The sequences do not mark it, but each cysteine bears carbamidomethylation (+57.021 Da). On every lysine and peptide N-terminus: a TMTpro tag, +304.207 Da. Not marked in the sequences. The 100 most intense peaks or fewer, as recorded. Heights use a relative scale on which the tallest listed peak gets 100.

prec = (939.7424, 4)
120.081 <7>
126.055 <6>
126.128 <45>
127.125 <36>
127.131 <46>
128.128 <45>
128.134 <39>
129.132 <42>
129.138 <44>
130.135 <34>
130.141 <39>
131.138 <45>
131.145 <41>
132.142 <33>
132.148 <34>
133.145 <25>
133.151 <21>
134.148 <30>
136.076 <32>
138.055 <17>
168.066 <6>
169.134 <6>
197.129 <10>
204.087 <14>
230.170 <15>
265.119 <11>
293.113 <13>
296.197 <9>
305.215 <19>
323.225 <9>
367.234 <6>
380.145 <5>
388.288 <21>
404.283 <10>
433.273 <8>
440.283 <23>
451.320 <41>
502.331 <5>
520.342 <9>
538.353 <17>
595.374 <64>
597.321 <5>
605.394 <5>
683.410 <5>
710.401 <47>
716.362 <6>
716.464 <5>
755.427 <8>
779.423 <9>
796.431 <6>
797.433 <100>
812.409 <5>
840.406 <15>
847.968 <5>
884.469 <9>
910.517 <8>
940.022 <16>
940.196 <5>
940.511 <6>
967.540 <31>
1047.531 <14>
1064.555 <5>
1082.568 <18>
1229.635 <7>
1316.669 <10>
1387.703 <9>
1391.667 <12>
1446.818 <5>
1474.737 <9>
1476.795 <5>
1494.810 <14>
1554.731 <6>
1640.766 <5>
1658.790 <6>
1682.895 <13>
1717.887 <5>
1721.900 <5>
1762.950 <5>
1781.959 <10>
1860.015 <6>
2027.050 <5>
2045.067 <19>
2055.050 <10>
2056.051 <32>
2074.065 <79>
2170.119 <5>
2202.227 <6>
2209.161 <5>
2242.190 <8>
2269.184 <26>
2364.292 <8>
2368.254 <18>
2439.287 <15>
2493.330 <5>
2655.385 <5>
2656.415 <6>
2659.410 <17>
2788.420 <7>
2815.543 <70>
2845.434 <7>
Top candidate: YESSLYSQEYSKPVVASFN[+0.9840]GLSDGSK [confident, 99%]
Modifications: deamidation on N19; Formula: C150[13C]21H262N32[15N]6O55; Calculated monoisotopic mass: 3754.9399 Da; Mass error: +0.1 ppm; Share of listed intensity explained: 72%; Bond coverage: 17 of 25; Observed mass: 3754.940 Da; Residues whose order the peaks leave open: Y1-E2, S3-L5, S7-E9, S11-K12, P13-V15
Peak labels:
* 120.081 = F immonium
* 126.128 = reporter
* 127.125 = reporter
* 127.131 = reporter
* 128.128 = reporter
* 128.134 = reporter
* 129.132 = reporter
* 129.138 = reporter
* 130.135 = reporter
* 130.141 = reporter
* 131.138 = reporter
* 131.145 = reporter
* 132.142 = reporter
* 132.148 = reporter
* 133.145 = reporter
* 133.151 = reporter
* 134.148 = reporter
* 136.076 = Y immonium
* 169.134 = int PV-CO
* 197.129 = int PV
* 265.119 = int EY-CO
* 293.113 = int EY
* 296.197 = int PVV
* 305.215 = tag ion
* 367.234 = int PVVA
* 380.145 = int EYS
* 440.283 = a1
* 451.320 = y1
* 520.342 = y2-H2O
* 538.353 = y2
* 595.374 = y3
* 597.321 = b2
* 683.410 = int YSK
* 710.401 = y4
* 716.464 = int SKPV
* 779.423 = y5-H2O
* 797.433 = y5
* 884.469 = b5
* 910.517 = y6
* 967.540 = y7
* 1047.531 = b6
* 1064.555 = y8-H2O
* 1082.568 = y8
* 1229.635 = y9
* 1316.669 = y10
* 1387.703 = y11
* 1391.667 = b9
* 1554.731 = b10
* 1682.895 = y14
* 2056.051 = b12-H2O
* 2074.065 = b12
* 2202.227 = y16

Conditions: The sample was obtained from Rattus norvegicus. The sample was digested using trypsin. Data were collected on Q Exactive HF.